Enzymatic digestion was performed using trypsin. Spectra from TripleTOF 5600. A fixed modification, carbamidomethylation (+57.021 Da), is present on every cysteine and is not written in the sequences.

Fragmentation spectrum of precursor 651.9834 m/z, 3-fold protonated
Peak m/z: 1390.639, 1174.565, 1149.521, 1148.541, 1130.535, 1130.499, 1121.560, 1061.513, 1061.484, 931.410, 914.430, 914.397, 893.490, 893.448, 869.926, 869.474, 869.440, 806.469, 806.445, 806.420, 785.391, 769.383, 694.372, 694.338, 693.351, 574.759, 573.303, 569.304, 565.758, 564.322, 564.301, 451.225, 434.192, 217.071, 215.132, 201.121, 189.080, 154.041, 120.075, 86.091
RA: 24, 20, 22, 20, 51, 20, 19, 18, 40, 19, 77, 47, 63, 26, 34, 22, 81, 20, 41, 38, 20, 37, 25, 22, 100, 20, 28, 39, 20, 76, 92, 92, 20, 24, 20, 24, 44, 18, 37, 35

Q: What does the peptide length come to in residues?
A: Peptide length = 16 residues.

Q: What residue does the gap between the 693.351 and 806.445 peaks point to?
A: Between the peaks lies a gap of 113.094, matching leucine or isoleucine (L/I), for which the residue mass is 113.084.

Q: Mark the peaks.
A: 451.225 -> y3 +FER, 564.322 -> y4 +I, 693.351 -> y5 +E, 806.445 -> y6 +L, 893.490 -> y7 +S, 769.383 -> y12^2+, 869.440 -> y14^2+ +SI, 573.303 -> b5, 785.391 -> b7 +PD, 914.430 -> b8 +E, 1061.484 -> b9 +F, 1148.541 -> b10 +S, 574.759 -> b10^2+, 1390.639 -> b12 +LE, 1130.499 -> b10-H2O, 565.758 -> b10-H2O^2+

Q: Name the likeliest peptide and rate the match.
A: SESIRPDEFSLEIFER
P(correct): 0.99

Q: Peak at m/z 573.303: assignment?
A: m/z 573.303 is identified as b5, representing the first 5 residues (SESIR), charge 1+.